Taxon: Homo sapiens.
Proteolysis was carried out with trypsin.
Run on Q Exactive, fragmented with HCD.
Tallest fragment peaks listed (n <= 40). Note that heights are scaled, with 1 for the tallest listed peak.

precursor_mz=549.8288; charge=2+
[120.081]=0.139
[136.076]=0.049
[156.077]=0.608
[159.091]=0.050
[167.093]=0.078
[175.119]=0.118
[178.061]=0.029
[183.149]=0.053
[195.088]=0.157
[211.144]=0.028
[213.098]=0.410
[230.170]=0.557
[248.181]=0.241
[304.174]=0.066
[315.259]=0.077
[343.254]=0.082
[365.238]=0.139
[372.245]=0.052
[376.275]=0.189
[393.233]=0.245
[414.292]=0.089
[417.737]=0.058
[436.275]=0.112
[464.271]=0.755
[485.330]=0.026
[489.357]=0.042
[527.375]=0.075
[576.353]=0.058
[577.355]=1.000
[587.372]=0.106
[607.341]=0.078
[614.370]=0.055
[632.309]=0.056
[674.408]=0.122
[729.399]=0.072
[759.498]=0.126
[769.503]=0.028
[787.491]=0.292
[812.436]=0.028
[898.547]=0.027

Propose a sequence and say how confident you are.
(tmt)-YALPLVGH
Confidence: firm

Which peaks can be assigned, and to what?
136.076	Y immonium
156.077	y1
183.149	int. LP-CO
195.088	y2-H2O
211.144	int. LP
213.098	y2
230.170	tag ion
365.238	a1
393.233	b1
436.275	a2
464.271	b2
577.355	b3
674.408	b4
759.498	a5
787.491	b5